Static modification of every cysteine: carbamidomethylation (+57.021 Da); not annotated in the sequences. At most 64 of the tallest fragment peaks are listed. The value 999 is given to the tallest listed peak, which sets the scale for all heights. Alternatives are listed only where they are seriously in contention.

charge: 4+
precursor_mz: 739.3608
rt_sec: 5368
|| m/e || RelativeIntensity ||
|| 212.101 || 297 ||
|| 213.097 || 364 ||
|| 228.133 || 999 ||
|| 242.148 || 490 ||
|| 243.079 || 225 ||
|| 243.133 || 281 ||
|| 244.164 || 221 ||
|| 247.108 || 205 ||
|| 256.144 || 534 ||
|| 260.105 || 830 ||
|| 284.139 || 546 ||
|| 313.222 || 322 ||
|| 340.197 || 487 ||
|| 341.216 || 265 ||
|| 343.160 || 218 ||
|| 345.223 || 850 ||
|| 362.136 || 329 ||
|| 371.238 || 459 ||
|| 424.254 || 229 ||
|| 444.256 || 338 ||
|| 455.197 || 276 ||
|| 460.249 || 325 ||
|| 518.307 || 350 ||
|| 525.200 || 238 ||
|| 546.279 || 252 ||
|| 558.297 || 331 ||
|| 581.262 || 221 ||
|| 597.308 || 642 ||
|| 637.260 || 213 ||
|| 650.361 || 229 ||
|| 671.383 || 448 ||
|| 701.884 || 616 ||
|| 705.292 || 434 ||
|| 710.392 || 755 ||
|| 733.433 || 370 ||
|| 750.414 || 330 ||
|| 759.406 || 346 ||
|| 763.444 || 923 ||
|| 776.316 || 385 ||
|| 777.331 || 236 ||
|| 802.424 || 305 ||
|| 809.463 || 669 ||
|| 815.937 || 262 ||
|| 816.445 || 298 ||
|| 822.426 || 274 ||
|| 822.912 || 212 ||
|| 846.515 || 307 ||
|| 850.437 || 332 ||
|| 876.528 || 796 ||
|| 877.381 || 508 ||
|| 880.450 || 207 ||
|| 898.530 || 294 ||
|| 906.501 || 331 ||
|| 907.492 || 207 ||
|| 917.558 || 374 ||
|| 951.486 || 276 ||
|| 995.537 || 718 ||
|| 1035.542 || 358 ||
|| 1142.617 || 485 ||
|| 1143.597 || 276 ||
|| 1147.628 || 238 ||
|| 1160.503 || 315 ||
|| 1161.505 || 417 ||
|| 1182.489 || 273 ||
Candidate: APDLREPATQTMSDGELFWVIHN[+0.9840]GIR
Estimated confidence: 0.90
Mods: deamidation on N23; Formula: C130H200N36O41S; Theoretical neutral mass: 2953.4392 Da; Precursor error: -8.5 ppm; Matched intensity: 20%; Cleavages seen: 9 of 25; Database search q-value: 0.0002; Protein match: Putative Cytochrome c (NITMOv2_0573, A0A0K2G829); Protein positions: 105-130; Measured neutral mass: 2953.414 Da; Order taken from the database: A1-A8, Q10-L17, G24-R26
Assignments:
- y3, 345.223
- y4, 460.249
- y5, 597.308
- y6, 710.392
- y7, 809.463
- b8, 850.437
- b9, 951.486
- y8, 995.537
- y9, 1142.617

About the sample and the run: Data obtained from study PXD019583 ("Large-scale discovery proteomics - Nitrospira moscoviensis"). Sampled organism(s): Nitrospira moscoviensis. Experimental condition: run type: fraction series; strain: M-1; genome: NZ_CP011801.1; material: cells; medium: NOB mineral salts medium with nitrite; setting: membrane bioreactor, steady state; extract: soluble protein fraction, high pH reversed-phase fractionated; fraction: high pH fraction 6. Proteins were digested with trypsin. Analysis was carried out on Q Exactive.